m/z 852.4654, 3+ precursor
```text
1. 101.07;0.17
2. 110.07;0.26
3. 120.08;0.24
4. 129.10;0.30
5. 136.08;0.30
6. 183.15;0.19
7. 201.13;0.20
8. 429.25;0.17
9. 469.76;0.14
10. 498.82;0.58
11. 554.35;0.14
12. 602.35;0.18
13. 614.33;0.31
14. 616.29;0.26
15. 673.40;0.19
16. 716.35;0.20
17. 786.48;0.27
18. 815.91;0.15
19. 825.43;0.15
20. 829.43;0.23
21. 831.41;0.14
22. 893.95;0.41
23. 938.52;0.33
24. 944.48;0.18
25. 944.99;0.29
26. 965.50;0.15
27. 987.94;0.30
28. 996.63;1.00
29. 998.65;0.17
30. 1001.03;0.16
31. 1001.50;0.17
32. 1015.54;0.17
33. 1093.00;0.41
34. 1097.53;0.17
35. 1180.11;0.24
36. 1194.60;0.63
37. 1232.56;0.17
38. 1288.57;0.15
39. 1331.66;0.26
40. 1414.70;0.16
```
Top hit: ERPFGEIWTDLSQPILAGLKER - 90%
Calculated mass: 2554.3544 Da
Backbone bonds with an ion: 7 of 21
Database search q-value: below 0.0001
Protein: Mycofactocin maturase MftC (DEACI_2419, A0A8S0WYZ7)
Neutral mass: 2554.374 Da
Order taken from the database: E1-E6, W8-D10, L11-Q13, P14-I15, G18-R22
Fragment ions: Imm-Q = 101.07; Imm-F = 120.08; y9(2+) = 498.82; y5 = 602.35; b10(2+) = 616.29; y6 = 673.40; b6 = 716.35; y7 = 786.48; b7 = 829.43; y9 = 996.63
Probable co-eluting peptide: SYLHIPNIISAAELTGVDAIHPGYGFLAENAR (4+, m/z 853.20): b5 = 614.33; b7 = 825.43; b8 = 938.52; y11 = 1194.60; y12 = 1331.66

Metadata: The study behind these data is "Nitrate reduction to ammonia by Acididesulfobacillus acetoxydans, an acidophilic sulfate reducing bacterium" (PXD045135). The sample was sourced from Acididesulfobacillus acetoxydans. The sample: strain: DSM 29876; material: cells; medium: anoxic basal medium with glycerol and yeast extract; time: mid-exponential phase; treatment: nitrate as electron acceptor (20 mM nitrate). The protein sample was treated with trypsin for digestion. The mass spectrometer used was Orbitrap Exploris 480, with HCD as the fragmentation method.